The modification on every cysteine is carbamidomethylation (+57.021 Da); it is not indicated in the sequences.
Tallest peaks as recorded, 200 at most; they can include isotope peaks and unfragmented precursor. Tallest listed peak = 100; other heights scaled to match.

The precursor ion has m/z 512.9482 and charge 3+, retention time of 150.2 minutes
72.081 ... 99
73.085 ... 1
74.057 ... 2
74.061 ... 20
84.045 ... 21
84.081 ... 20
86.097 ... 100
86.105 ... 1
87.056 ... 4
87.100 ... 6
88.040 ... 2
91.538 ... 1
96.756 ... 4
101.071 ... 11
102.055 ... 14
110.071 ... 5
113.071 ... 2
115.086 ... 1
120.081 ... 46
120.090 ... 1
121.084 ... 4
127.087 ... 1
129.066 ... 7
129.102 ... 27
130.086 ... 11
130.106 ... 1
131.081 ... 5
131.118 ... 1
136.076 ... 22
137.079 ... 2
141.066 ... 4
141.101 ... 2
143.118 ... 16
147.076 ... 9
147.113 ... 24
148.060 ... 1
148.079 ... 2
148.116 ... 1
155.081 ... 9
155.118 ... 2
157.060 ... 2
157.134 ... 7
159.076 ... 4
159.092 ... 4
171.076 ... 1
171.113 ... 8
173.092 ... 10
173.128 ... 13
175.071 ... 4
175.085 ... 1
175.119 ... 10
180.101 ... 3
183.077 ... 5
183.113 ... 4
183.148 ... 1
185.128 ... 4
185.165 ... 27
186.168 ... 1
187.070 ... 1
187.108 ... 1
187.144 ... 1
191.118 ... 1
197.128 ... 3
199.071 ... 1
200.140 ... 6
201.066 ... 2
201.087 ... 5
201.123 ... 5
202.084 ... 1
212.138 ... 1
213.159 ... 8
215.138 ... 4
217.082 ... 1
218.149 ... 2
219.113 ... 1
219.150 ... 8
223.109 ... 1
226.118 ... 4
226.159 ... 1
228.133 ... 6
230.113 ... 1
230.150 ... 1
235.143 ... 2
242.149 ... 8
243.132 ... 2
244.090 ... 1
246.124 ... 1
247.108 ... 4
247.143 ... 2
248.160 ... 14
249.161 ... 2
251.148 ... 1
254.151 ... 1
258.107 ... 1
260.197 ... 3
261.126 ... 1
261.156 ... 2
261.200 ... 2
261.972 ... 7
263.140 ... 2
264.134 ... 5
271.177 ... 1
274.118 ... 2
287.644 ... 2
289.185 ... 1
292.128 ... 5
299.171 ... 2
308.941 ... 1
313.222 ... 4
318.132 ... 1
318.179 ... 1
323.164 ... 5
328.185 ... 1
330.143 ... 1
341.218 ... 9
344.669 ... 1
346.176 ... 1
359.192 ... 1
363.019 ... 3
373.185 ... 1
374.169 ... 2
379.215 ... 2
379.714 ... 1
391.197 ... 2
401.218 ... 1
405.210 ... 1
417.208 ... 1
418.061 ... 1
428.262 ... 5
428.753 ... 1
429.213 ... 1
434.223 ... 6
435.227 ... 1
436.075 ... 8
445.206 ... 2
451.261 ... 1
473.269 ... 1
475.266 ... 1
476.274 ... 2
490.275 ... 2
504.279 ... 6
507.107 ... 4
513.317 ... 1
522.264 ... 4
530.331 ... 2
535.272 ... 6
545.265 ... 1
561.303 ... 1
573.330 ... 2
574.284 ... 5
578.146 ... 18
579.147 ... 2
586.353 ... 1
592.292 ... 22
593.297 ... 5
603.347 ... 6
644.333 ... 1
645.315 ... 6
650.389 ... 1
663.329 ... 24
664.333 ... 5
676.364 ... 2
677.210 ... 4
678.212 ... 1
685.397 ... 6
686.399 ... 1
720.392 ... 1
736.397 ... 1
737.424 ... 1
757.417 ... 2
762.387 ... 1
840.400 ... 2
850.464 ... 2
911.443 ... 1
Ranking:
  VIQYVATVAGTGETK (high)
Modifications: none | Molecular formula: C68H113N17O23 | Monoisotopic mass: 1535.8195 Da | Precursor mass error: +2.1 ppm | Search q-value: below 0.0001 | Source protein: Myosin motor domain-containing protein (TRIADDRAFT_20764, B3RQ46) | Position in protein: 179-193 | Observed mass: 1535.823 Da
Annotated peaks: 72.081 immonium V | 73.085 immonium V 13C | 74.061 y1++ | 84.045 immonium E-H2O | 84.081 immonium K-NH3 | 86.097 immonium L/I | 87.100 immonium L/I 13C | 101.071 immonium Q | 102.055 immonium E | 129.066 AG internal | 129.102 y1-H2O+ | 130.086 y1-NH3+ | 130.106 y1-H2O+ 13C | 131.081 GT-CO internal | 136.076 immonium Y | 137.079 immonium Y 13C | 141.066 GT-H2O internal | 143.118 VA-CO internal | 147.113 y1+ | 148.116 y1+ 13C | 155.081 AT-H2O internal | 159.076 GT internal | 171.113 VA internal | 173.092 AT internal | 173.128 TV-CO internal | 180.101 y3-H2O++ | 183.113 TV-H2O internal | 185.165 a2+ | 186.168 a2+ 13C | 187.070 GE internal | 201.123 TV internal | 213.159 b2+ | 228.133 VAG internal | 230.113 AGT internal | 230.150 y2-H2O+ | 235.143 YV-CO internal | 242.149 IQ internal | 248.160 y2+ | 249.161 y2+ 13C | 263.140 YV internal | 264.134 QY-CO internal | 287.644 y6-H2O++ | 292.128 QY internal | 313.222 a3+ | 323.164 y7-H2O++ | 341.218 b3+ | 359.192 y3-H2O+ | 373.185 y8-NH3++ | 391.197 QYV internal | 405.210 IQY internal | 434.223 y4+ | 435.227 y4+ 13C | 504.279 b4+ | 535.272 y5+ | 574.284 y6-H2O+ | 592.292 y6+ | 593.297 y6+ 13C | 603.347 b5+ | 645.315 y7-H2O+ | 663.329 y7+ | 664.333 y7+ 13C | 757.417 b7-H2O+

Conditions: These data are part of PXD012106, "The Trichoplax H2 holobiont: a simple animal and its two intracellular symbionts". In terms of species, the sample is from Trichoplax sp. H2. Sample conditions: material: whole animals. Peptides were generated by digestion with trypsin. Note that the data were acquired on Q Exactive with HCD fragmentation.